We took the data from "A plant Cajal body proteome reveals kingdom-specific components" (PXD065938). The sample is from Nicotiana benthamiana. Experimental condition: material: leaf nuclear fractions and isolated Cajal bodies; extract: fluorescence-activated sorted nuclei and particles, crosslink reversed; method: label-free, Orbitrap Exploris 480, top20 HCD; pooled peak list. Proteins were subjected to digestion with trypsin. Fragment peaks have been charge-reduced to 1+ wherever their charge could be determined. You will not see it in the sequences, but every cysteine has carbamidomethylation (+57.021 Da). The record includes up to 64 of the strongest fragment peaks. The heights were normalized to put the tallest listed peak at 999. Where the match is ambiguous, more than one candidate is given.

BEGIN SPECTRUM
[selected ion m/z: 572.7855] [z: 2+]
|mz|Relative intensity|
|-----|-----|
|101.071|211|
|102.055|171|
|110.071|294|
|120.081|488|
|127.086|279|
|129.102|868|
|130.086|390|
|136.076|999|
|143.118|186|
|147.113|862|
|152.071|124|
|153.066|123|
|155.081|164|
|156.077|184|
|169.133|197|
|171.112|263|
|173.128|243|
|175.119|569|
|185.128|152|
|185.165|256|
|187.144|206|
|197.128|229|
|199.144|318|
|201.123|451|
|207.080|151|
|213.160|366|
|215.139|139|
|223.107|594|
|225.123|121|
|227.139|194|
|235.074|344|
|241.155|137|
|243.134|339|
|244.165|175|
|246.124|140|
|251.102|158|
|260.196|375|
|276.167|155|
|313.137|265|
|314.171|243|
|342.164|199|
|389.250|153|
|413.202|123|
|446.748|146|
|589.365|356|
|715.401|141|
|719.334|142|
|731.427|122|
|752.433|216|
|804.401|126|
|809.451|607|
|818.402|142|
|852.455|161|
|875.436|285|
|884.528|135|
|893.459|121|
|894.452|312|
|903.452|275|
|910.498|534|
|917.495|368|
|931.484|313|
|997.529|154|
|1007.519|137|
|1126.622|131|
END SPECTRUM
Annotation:
175.12 → y_1 +R
276.17 → y_2 +T
389.25 → y_3 +L
589.37 → y_5 +SI
752.43 → y_6 +Y
809.45 → y_7 +G
910.50 → y_8 +T
997.53 → y_9 +S
235.07 → b_2 +M(+15.99)S
446.75 → y_8-18^2+
207.08 → a_2
136.08 → imm Y
Suggested sequence: M(+15.99)STGYSILTR [99%]
PTMs: oxidation on M1
Precursor error: -2.6 ppm
Explained intensity: 25%
Bonds covered: 8 of 9
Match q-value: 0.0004
Order taken from the database: S6-I7